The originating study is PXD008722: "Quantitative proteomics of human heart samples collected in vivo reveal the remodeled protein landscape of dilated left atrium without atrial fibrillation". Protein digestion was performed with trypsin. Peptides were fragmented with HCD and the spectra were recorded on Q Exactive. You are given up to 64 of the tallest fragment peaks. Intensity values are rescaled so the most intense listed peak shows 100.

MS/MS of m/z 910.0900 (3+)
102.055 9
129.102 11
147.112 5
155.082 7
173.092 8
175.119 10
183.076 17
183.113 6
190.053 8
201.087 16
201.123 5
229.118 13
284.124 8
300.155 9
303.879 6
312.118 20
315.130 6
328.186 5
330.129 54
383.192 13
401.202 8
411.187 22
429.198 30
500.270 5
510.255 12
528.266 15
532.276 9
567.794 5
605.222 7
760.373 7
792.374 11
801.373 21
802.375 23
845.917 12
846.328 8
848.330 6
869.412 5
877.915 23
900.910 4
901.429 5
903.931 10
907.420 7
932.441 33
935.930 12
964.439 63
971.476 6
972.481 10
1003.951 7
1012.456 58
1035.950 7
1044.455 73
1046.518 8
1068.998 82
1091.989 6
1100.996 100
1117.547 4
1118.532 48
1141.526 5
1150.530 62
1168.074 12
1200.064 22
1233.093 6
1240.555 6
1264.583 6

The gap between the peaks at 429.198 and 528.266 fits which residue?
The peaks are 99.068 apart, matching valine (V) with residue mass 99.068.

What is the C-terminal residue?
R (arginine).

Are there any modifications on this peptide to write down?
Affirmative: carbamidomethylation on C7, oxidation on M13 and carbamidomethylation on C19.

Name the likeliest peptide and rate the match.
EAEVVLC[+57.0215]GGTESM[+15.9949]SQAPYC[+57.0215]VRNVR, probability 0.99

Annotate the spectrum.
{"y1": 175.119, "y8^2": 532.276, "y9^2": 567.794, "y13^2": 792.374, "y15^2": 907.420, "y16^2": 935.930, "y17^2": 964.439, "y18^2": 1044.455, "y19^2": 1100.996, "y20^2": 1150.530, "y21^2": 1200.064, "y22^2": 1264.583, "b2": 201.087, "b3": 330.129, "b4": 429.198, "b5": 528.266, "b7": 801.373, "y8-17": 1046.518, "y9-17": 1117.547, "y13-64^2": 760.373, "y16-64^2": 903.931, "y17-64^2": 932.441, "y18-64^2": 1012.456, "y18-17^2": 1035.950, "y19-64^2": 1068.998, "y19-18^2": 1091.989, "y20-64^2": 1118.532, "y20-18^2": 1141.526, "y21-64^2": 1168.074, "b2-18": 183.076, "b3-18": 312.118, "b4-18": 411.187, "b5-18": 510.255, "a1": 102.055, "a2": 173.092, "a4": 401.202, "a5": 500.270, "internal EV-28": 201.123, "internal EV": 229.118, "internal AEV": 300.155, "internal EVV": 328.186}

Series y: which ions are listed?
y1, y8, y9, y13, y15, y16, y17, y18, y19, y20, y21 and y22.

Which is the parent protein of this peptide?
3-ketoacyl-CoA thiolase, mitochondrial (ACAA2, P42765), residues 110 to 133.